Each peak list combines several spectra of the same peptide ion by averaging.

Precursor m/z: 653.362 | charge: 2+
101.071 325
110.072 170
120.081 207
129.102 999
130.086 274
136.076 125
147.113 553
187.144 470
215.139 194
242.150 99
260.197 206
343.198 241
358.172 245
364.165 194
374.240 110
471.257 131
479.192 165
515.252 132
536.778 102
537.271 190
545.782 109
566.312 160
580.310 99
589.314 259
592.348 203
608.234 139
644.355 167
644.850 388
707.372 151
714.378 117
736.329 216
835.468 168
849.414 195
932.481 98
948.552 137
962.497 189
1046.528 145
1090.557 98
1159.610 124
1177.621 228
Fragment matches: 147.11 (y1), 260.20 (y2), 374.24 (y3), 592.35 (y5), 707.37 (y6), 835.47 (y7), 948.55 (y8), 1177.62 (y11), 589.31 (y11^2+), 358.17 (b4), 471.26 (b5), 714.38 (b7), 932.48 (b9), 1046.53 (b10), 1159.61 (b11), 580.31 (b11^2+), 129.10 (y1-18), 130.09 (y1-17), 515.25 (b10-17^2+), 644.36 (p-18^2+), 644.85 (p-17^2+), 120.08 (immonium F)
Suggested sequence: KGGDIKDFANLK - 99%
Mods: none
Formula: C58H96N16O18
Matched intensity: 60%
Protein: Glutamate/aspartate import solute-binding protein (gltI, P37902)
Location: 141-152
Taxon: Escherichia coli
Order not shown by the fragments: G2-D4, F8-A9

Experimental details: Organism(s): Escherichia coli. Precursors were fragmented using HCD.